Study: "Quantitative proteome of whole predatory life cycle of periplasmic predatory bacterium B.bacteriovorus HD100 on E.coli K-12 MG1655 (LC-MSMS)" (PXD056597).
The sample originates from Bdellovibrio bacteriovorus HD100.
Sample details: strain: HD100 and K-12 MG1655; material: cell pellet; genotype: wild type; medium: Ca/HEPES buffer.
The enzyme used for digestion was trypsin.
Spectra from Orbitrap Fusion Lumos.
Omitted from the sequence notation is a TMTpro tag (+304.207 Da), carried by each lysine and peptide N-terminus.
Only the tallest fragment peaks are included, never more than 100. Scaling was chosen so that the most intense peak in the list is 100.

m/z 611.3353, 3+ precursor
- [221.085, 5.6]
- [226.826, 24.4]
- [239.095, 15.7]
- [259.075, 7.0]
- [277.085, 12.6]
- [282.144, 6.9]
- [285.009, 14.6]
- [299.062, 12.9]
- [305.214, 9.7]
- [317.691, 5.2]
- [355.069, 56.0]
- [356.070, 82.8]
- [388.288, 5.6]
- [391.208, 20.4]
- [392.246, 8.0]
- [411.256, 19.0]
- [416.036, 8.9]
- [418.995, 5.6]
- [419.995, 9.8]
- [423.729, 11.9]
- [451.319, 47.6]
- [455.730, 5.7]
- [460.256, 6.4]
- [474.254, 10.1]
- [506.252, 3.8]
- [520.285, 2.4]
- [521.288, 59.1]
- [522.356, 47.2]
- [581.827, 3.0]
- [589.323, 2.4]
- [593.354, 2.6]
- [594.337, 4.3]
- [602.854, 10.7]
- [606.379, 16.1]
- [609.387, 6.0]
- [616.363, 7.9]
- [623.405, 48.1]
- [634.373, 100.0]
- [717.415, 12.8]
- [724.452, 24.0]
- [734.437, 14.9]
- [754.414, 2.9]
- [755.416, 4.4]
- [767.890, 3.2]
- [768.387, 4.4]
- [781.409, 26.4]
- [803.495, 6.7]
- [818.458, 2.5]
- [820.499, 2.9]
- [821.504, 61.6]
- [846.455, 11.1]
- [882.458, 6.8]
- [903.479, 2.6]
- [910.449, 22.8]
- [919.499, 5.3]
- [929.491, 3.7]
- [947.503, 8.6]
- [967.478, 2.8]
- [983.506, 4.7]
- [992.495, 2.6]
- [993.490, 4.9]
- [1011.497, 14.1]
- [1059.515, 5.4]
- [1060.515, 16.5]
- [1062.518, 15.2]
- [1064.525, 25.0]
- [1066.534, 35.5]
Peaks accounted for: y(1) 451.319; y(2) 522.356; y(3) 623.405; y(4) 724.452; y(5) 821.504; y(5)^2 411.256; b(1) 392.246; b(2) 521.288; b(3) 634.373; b(4) 781.409; b(5) 910.449; b(6) 1011.497; y(5)-H2O 803.495; b(3)-H2O 616.363; b(5)-CH4SO 846.455; b(6)-CH4SO 947.503; b(6)-H2O 993.490; a(3) 606.379; a(5) 882.458; a(6) 983.506; internal-M(+15.99)E-H2O 259.075; internal-M(+15.99)E 277.085; cleaved tag 305.214
Putative peptide: SEIM(+15.99)ETPTTAK
Reliability: 99%
Could also be: n/a
Explained intensity: 53% | Bond coverage: 10 of 10 | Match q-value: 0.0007 | Protein match: Membrane protein insertase YidC (yidC, Q6MGL3) | Precursor neutral mass: 1830.984 Da